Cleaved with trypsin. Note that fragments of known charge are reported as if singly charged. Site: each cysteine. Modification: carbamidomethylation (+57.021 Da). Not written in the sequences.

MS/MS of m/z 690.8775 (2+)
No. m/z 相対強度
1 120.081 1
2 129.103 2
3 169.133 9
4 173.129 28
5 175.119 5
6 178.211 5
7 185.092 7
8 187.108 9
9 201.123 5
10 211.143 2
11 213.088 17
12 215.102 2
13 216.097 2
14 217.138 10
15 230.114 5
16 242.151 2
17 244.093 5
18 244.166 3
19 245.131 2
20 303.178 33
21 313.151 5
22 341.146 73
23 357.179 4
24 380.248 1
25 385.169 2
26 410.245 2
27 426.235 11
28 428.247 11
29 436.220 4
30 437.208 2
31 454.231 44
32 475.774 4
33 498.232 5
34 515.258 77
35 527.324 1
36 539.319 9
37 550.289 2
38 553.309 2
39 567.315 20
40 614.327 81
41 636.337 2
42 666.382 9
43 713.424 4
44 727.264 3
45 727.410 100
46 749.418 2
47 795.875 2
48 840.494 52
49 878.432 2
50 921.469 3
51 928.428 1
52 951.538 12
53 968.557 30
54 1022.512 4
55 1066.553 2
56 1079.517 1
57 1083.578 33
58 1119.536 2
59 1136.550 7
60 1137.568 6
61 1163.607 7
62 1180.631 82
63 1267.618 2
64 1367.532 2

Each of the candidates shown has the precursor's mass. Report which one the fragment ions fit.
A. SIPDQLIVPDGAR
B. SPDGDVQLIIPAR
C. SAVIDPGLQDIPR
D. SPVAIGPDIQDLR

A = SIPDQLIVPDGAR. b and y ions matched in the spectrum: 10 for A, 2 for B, 1 for C and 2 for D.

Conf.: very high, 99%
Ion assignments:
ion	m/z
a2	173.129
y1	175.119
internal-PD-CO	185.092
b2	201.123
internal-IP	211.143
internal-PD	213.088
internal-DQ-CO	216.097
internal-QL	242.151
internal-DQ	244.093
y3	303.178
internal-PDQ	341.146
internal-DQL	357.179
internal-IPDQ	454.231
y9-H2O++	475.774
y5-NH3	498.232
y5	515.258
internal-PDQLI	567.315
y6	614.327
b6-H2O	636.337
internal-PDQLIV	666.382
y7	727.410
b7-H2O	749.418
y8	840.494
y9	968.557
y10-NH3	1066.553
y10	1083.578
y11-NH3	1163.607
y11	1180.631